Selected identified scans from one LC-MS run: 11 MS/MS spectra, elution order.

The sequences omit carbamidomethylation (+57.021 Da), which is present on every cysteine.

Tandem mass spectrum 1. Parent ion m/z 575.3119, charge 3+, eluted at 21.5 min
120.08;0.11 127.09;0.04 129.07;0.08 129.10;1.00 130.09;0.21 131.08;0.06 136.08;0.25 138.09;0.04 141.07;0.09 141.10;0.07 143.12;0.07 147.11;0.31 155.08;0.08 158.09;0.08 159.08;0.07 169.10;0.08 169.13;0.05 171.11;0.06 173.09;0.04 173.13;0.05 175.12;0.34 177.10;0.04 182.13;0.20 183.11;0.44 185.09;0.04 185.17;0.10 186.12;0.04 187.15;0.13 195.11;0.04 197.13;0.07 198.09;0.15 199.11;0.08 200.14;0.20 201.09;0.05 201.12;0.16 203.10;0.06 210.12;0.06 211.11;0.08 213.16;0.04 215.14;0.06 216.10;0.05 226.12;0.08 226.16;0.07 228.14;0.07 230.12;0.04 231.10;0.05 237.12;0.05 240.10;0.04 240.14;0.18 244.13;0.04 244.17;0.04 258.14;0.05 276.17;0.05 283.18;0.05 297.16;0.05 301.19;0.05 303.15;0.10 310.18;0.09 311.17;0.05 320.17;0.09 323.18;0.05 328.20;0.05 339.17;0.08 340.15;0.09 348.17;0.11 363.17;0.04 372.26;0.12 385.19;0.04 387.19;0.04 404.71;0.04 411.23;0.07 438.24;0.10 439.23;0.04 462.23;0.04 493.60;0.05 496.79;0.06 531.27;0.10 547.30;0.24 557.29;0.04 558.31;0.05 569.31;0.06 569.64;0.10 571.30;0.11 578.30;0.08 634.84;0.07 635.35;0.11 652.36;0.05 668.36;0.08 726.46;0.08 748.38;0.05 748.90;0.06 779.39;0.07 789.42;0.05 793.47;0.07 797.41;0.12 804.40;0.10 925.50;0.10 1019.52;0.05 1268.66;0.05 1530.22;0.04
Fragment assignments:
- y1 +K, 147.11
- y2 +Y, 310.18
- y3 +T, 411.23
- y5 +EK, 668.36
- y6 +E, 797.41
- y7 +K, 925.50
- y9++ +TE, 578.30
- y10 +L, 1268.66
- y10++, 634.84
- y12++ +EV, 748.90
- b2 +QV, 228.14
- b13++, 789.42
- y1-H2O, 129.10
- y1-NH3, 130.09
- y6-H2O, 779.39
- b2-H2O, 210.12
- b2-NH3, 211.11
- b3-H2O, 339.17
- b3-NH3, 340.15
- b4-H2O, 438.24
- b6-H2O, 652.36
- a2, 200.14
- parent-H2O+++, 569.31
- parent-NH3+++, 569.64
- imm Y, 136.08
Shortlist:
#1 QVEVLTEKEEKTYK (0.99)
Formula: C76H126N18O27 | Measured neutral mass: 1722.914 Da

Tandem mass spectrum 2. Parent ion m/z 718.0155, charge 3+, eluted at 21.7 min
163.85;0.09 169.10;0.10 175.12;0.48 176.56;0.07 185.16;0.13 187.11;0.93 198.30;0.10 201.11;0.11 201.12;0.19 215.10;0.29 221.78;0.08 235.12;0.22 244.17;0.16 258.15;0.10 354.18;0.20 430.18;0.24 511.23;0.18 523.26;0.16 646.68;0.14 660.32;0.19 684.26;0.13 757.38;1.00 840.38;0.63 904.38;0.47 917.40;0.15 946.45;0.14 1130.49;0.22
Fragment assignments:
- y1 +R, 175.12
- y4 +FNS, 523.26
- y5 +H, 660.32
- y6 +P, 757.38
- b2 +DV, 215.10
- b10, 1130.49
- a2, 187.11
- int(PH), 235.12
Shortlist:
#1 DVLDEESRADHKPHFNSR (0.90)
Formula: C90H138N30O32 | Protein: Sorting nexin-16 (Snx16, Q8C080) | Protein positions: 306-323 | Measured neutral mass: 2151.025 Da

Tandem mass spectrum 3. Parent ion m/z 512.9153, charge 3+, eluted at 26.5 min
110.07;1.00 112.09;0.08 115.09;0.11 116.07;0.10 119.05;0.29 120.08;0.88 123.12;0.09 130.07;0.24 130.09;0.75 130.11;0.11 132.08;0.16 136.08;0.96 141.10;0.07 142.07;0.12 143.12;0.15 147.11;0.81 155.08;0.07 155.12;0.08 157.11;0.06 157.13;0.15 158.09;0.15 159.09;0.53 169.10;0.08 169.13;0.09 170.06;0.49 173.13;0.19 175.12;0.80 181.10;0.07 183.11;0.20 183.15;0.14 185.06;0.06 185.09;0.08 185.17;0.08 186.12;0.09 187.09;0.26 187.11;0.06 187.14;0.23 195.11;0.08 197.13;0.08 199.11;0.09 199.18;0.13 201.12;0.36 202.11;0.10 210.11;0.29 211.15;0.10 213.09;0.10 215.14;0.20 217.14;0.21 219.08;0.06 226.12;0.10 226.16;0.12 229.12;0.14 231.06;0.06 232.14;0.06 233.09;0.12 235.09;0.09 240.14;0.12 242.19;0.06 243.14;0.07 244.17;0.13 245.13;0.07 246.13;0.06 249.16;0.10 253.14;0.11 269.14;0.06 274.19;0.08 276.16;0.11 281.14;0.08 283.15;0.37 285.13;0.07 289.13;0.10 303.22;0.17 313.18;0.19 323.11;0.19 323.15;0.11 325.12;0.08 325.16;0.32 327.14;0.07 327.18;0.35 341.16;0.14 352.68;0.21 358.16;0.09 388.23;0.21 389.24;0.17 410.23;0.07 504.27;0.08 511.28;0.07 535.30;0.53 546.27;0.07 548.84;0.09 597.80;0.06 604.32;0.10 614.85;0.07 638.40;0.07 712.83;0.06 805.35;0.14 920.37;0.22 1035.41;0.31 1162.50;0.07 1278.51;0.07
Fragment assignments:
- y1 +K, 147.11
- y2 +E, 276.16
- y3 +L, 389.24
- y4 +D, 504.27
- b2 +ID, 229.12
- b7, 805.35
- y1-NH3, 130.09
- a2, 201.12
- imm R-NH3, 112.09
Shortlist:
#1 IDDMSSRIDDLEK (0.99)
Formula: C62H105N17O26S | Protein: Heat shock factor-binding protein 1 (Hsbp1, Q9CQZ1) | Protein positions: 38-50 | Measured neutral mass: 1535.724 Da

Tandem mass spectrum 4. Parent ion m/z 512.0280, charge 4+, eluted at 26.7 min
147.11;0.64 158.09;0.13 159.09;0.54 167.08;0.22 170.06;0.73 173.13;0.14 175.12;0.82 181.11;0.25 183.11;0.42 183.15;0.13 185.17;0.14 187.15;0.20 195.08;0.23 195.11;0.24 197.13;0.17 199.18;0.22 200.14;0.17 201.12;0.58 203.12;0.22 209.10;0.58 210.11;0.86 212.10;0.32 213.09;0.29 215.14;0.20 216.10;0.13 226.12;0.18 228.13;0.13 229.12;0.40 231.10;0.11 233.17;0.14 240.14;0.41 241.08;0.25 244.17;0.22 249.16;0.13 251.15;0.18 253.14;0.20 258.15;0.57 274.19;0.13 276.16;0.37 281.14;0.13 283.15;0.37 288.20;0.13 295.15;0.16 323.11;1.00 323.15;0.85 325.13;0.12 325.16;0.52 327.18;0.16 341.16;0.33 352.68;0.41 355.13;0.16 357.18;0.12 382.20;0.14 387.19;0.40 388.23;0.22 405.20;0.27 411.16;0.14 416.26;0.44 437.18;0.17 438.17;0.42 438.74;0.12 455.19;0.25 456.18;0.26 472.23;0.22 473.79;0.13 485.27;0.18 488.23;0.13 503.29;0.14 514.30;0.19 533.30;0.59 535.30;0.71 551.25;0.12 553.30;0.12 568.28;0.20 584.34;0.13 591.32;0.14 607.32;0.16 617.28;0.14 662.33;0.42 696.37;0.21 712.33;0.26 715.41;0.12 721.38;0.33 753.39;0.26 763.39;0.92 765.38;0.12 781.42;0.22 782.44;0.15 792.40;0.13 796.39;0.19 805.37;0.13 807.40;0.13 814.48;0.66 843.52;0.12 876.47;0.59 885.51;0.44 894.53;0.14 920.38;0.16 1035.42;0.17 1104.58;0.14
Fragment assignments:
- y1 +K, 147.11
- y2 +E, 276.16
- y3 +E, 405.20
- y4 +K, 533.30
- y5 +E, 662.33
- y6 +T, 763.39
- y6++, 382.20
- y7 +L, 876.47
- y7++, 438.74
- y9 +EV, 1104.58
- y2-H2O, 258.15
- y3-H2O, 387.19
- b2-NH3, 241.08
- b3-NH3, 355.13
- b4-H2O, 455.19
- b4-NH3, 456.18
- b5-H2O, 568.28
- b6-H2O, 696.37
- int(QVE), 357.18
- int(KQVE), 485.27
Shortlist:
#1 QENTIKQVEVLTEKEEK (0.99)
Formula: C87H149N23O33 | Measured neutral mass: 2044.083 Da

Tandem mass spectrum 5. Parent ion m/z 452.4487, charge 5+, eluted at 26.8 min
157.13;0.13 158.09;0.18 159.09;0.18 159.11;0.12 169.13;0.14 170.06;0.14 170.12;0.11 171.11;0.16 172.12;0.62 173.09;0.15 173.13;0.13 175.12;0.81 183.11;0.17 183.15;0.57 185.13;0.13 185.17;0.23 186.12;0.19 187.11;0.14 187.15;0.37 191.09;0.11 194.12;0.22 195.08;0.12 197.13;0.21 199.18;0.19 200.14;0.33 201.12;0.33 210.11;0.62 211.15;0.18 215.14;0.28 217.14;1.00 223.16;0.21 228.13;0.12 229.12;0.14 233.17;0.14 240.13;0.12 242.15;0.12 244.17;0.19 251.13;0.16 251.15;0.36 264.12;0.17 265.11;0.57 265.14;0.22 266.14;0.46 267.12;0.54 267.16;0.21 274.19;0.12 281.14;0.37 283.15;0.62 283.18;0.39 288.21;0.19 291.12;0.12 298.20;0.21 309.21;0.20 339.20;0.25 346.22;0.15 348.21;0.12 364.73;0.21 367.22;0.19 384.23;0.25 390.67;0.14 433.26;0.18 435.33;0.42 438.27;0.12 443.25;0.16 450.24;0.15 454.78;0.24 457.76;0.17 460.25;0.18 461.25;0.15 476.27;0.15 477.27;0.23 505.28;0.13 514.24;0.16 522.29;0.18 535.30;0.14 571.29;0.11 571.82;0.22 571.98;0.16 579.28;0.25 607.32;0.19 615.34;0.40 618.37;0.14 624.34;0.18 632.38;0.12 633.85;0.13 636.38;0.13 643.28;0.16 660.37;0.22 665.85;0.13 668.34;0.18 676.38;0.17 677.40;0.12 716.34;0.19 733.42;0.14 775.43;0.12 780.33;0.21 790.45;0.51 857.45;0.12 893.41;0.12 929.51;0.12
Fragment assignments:
- y4, 514.24
- y5 +E, 643.28
- y6 +H, 780.33
- y6++, 390.67
- y7 +L, 893.41
- y11++, 665.85
- y15++, 857.45
- y15+++, 571.98
- y4-CH4SO, 450.24
- a2, 217.14
Shortlist:
#1 MITAKPGKTPIQVLHEYGM(+15.99)K (0.90)
Formula: C101H168N26O28S2 | Protein: Interferon-inducible double-stranded RNA-dependent protein kinase activator A (Prkra, Q9WTX2) | Protein positions: 26-45 | Measured neutral mass: 2257.207 Da

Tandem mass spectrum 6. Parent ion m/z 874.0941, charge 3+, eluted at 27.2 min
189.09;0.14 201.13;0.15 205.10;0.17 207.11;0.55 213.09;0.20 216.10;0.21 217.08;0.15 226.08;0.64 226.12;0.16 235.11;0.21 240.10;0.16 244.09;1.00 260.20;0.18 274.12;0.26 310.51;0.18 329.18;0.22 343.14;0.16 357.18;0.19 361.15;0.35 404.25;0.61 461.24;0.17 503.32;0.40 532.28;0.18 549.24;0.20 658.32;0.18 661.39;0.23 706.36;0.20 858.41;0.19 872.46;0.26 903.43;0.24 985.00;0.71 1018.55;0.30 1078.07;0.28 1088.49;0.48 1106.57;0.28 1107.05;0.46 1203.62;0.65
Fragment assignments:
- y2 +LK, 260.20
- y4 +GS, 404.25
- y5 +V, 503.32
- y7 +SA, 661.39
- y10 +LED, 1018.55
- y12 +GQ, 1203.62
- y20++, 985.00
- y23++ +GSV, 1106.57
- b18++, 858.41
- b3-H2O, 244.09
- int(ST), 189.09
- int(SL), 201.13
- int(FG), 205.10
- int(SF-CO), 207.11
- int(SF), 235.11
Shortlist:
#1 SSSFGSVSTSSTSSKGQLEDSAVGSLK (0.90)
Formula: C107H178N30O46 | Protein: Sorting nexin-16 (Snx16, Q8C080) | Protein positions: 27-53 | Measured neutral mass: 2619.260 Da

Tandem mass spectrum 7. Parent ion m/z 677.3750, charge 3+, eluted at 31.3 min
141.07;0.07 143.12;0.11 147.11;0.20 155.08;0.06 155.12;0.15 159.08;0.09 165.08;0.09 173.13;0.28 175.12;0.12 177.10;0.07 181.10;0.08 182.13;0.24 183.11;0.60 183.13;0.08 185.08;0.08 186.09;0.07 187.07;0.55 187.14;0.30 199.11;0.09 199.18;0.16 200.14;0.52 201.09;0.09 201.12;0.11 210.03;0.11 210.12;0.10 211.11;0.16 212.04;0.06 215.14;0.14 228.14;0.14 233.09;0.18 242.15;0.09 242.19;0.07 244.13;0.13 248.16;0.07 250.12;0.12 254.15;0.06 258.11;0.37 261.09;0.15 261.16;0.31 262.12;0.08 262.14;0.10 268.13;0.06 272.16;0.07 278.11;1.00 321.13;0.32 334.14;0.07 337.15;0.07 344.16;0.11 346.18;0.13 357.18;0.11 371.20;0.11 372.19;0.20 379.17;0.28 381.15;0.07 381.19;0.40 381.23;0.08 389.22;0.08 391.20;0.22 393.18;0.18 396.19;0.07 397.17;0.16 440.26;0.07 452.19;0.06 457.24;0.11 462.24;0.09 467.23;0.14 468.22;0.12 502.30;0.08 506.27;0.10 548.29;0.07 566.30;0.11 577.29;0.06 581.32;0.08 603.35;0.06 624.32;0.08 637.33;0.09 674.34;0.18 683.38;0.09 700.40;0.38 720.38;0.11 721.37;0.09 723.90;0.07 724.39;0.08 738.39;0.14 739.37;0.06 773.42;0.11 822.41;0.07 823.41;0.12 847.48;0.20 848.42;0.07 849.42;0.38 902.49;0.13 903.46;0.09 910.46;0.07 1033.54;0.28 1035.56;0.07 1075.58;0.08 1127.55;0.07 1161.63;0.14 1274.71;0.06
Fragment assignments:
- y1 +K, 147.11
- y2 +N, 261.16
- y3 +Q, 389.22
- y4 +L, 502.30
- y5 +T, 603.35
- y6 +P, 700.40
- y7 +F, 847.48
- y9 +GE, 1033.54
- y10 +K, 1161.63
- y10++, 581.32
- y11 +L, 1274.71
- y13++ +AT, 723.90
- b2 +QV, 228.14
- y2-NH3, 244.13
- y3-H2O, 371.20
- y3-NH3, 372.19
- y6-NH3, 683.38
- b2-H2O, 210.12
- b2-NH3, 211.11
- b3-NH3, 268.13
- b4-H2O, 396.19
- b4-NH3, 397.17
- b5-H2O, 467.23
- b6-H2O, 566.30
- b7-H2O, 637.33
- b8-H2O, 738.39
- b8-NH3, 739.37
- a2, 200.14
- int(AVA), 242.15
- int(VAT-H2O), 254.15
- int(GEA), 258.11
- int(VAT), 272.16
- int(GEF), 334.14
- int(FPT), 346.18
- int(VGEA), 357.18
- int(TLQN), 457.24
- int(KGEF), 462.24
Shortlist:
#1 QVGEAVATLKGEFPTLQNK (0.99)
Formula: C90H148N24O29 | Measured neutral mass: 2029.103 Da
Apparently also in the isolation window: YNILGTNAIMDK (2+), giving y2 262.14, b2 278.11, b3 391.20, y3 393.18, y4 506.27, y8 849.42, y10 1075.58

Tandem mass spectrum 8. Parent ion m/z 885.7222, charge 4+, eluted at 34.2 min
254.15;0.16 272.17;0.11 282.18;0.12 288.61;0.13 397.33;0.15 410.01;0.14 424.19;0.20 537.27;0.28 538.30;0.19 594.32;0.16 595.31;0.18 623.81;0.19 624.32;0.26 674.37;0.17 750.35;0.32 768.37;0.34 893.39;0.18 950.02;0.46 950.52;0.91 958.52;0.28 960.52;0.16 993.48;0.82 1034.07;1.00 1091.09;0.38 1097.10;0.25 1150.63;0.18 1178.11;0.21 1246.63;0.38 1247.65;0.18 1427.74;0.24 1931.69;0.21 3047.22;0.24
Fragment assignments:
- y2 +PR, 272.17
- y6, 674.37
- y9 +GLN, 958.52
- y18++, 950.02
- y20++ +PA, 1034.07
- y21++ +N, 1091.09
- b5, 424.19
- b6 +L, 537.27
- b9 +GSS, 768.37
- b12 +PAG, 993.48
- b15 +PVG, 1246.63
- b15++, 623.81
- b9-H2O, 750.35
- int(GPV), 254.15
- b15++ isotope, 624.32
- y18++ isotope, 950.52
Shortlist:
#1 SAAGHLGSSPAGPVGINPAPFARPTGTLGLNPASFPR (0.90)
Formula: C158H247N47O46 | Protein: Decreased expression in renal and prostate cancer protein (Derpc, P0CG14) | Protein positions: 453-489 | Measured neutral mass: 3538.860 Da

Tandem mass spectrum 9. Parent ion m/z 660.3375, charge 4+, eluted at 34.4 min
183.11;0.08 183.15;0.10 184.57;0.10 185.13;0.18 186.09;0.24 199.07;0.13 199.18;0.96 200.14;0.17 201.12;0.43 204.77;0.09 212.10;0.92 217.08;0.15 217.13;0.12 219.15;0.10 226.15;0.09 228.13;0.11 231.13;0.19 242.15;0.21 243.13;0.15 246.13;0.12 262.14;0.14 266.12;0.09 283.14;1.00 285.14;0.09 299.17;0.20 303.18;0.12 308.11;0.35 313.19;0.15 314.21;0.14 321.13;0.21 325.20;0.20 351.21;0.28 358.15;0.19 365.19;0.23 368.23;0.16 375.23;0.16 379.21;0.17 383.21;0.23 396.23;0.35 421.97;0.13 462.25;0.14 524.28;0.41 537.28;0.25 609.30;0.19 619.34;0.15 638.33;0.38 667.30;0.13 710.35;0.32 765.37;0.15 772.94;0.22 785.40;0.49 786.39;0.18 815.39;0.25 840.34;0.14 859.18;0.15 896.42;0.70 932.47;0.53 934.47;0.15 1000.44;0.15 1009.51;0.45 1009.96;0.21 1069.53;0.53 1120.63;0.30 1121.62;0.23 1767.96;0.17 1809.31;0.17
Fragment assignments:
- y3 +GAR, 303.18
- y5 +SF, 537.28
- y6 +T, 638.33
- y7 +F, 785.40
- y8 +F, 932.47
- y9 +H, 1069.53
- y14++, 815.39
- a2, 199.18
- int(PNA), 283.14
- int(NAI), 299.17
- int(AIQ), 313.19
- int(IPNA), 396.23
- int(PNAIQ), 524.28
Shortlist:
#1 LIPNAIQVCTDSEKHFFTSFGAR (0.90)
Formula: C118H180N32O35S | Protein: Protein Aster-B (Gramd1b, Q80TI0) | Protein positions: 167-189 | Measured neutral mass: 2637.321 Da

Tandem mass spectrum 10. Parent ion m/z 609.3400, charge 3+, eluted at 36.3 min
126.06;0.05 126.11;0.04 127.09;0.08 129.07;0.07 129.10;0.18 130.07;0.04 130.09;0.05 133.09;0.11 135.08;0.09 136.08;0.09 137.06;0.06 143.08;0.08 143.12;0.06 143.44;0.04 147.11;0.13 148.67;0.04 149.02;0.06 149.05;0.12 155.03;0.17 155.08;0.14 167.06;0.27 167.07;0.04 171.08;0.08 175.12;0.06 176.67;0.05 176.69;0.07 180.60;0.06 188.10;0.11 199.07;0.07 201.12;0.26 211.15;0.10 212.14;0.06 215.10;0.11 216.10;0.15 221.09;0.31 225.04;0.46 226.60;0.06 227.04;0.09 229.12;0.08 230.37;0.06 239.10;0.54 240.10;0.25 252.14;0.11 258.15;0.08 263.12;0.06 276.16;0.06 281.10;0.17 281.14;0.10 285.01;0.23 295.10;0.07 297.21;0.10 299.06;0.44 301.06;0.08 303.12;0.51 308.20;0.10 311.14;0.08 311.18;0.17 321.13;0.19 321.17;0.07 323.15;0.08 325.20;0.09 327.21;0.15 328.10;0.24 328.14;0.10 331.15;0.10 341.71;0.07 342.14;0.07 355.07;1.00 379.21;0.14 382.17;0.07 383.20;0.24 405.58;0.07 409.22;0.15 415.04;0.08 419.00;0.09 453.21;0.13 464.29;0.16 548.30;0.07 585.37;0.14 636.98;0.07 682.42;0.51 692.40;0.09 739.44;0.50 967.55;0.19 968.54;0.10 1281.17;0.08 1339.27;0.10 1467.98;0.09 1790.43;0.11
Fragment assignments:
- y1 +K, 147.11
- y2 +E, 276.16
- y5 +PLV, 585.37
- y6 +P, 682.42
- y6++, 341.71
- y7 +G, 739.44
- y9 +DL, 967.55
- b2 +NT, 216.10
- y1-H2O, 129.10
- y1-NH3, 130.09
- y2-H2O, 258.15
- b2-NH3, 199.07
- b4-H2O, 342.14
- a2, 188.10
Shortlist:
#1 NTSGLSSLVDLGPPLVEK (0.90)
Formula: C80H136N20O28 | Measured neutral mass: 1824.998 Da

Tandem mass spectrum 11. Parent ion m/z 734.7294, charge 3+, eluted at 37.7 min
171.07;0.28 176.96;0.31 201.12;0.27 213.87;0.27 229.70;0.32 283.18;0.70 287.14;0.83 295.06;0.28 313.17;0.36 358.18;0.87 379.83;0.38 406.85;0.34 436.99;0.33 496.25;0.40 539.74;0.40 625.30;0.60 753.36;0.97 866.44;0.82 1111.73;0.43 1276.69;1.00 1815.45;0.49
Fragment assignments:
- y4, 496.25
- y5 +E, 625.30
- y6 +Q, 753.36
- y7 +L, 866.44
- y11, 1276.69
- b2 +(+42.01)-ML, 287.14
- b3 +A, 358.18
- int(IS), 201.12
- int(PGK), 283.18
Shortlist:
#1 (+42.01)-MLAANPGKTPISLLQEYGTR (0.90)
Formula: C97H160N26O30S | Protein: RISC-loading complex subunit TARBP2 (Tarbp2, P97473) | Protein positions: 22-41 | Measured neutral mass: 2201.166 Da

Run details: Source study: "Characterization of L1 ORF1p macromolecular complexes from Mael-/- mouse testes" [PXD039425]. The analysed material came from Mus musculus. The study characterises proteins bound to LINE-1 ORF1p in testes of piRNA-deficient Maelstrom null mice, where ORF1p forms cytoplasmic aggregates in spermatocytes. Anti-ORF1p co-immunoprecipitations were compared with beads-only and IgG isotype controls in two independent experiments. The design also includes higher-stringency washes (300 mM KCl) and RNase treatment of extracts before immunoprecipitation. Sample conditions: strain: C57BL/6; material: testis extract; genotype: Mael knockout; time: 3 months of age; treatment: anti-ORF1p immunoprecipitation; rnase treatment: none. Digested with trypsin. The fragmentation method was HCD, and the measurements were made on Q Exactive.